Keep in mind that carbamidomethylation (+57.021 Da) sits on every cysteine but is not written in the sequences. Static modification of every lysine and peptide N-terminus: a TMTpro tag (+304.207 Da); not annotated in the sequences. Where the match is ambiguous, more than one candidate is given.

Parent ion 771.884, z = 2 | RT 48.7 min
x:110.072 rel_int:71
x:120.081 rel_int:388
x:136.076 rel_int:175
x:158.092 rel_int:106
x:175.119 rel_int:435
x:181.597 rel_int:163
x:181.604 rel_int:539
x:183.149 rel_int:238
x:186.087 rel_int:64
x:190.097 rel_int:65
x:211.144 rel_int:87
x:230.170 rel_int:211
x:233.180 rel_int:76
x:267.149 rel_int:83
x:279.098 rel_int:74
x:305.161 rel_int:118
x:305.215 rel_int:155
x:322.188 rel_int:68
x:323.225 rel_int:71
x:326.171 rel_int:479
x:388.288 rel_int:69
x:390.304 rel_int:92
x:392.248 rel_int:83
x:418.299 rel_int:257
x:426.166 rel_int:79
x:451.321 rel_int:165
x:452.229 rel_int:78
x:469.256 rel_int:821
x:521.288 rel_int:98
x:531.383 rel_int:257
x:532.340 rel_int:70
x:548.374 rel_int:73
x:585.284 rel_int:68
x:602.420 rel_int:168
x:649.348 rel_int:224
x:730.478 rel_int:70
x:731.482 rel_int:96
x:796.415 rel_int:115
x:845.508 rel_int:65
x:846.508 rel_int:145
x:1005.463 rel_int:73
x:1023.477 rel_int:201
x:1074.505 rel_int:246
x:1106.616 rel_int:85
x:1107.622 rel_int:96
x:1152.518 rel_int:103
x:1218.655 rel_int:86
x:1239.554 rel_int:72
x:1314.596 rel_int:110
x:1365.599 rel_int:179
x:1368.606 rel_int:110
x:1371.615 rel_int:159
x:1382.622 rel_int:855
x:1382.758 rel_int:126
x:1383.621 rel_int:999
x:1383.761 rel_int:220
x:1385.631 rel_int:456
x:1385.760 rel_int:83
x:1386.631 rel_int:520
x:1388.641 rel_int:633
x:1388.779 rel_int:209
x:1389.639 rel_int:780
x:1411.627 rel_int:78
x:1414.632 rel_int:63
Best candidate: SEQFYDFFR
Assignment confidence: confident, 99%
Monoisotopic mass: 1541.7475 Da | Taxon: Mus musculus | Order not fixed by the main ion series: Y5-D6
Fragment assignments:
* 175.119 = y1
* 322.188 = y2
* 469.256 = y3
* 392.248 = b1
* 521.288 = b2
* 649.348 = b3
* 796.415 = b4
* 1074.505 = b6
* 158.092 = y1-NH3
* 305.161 = y2-NH3
* 452.229 = y3-NH3
* 426.166 = internal FYD
* 120.081 = F immonium
* 136.076 = Y immonium
* 305.215 = cleaved tag

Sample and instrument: The sample originates from Mus musculus. Experimental condition: multiplex: pooled TMTpro-16plex channels of mixed experimental conditions. The protease here was trypsin. Instrument: Orbitrap Eclipse; fragmentation: HCD.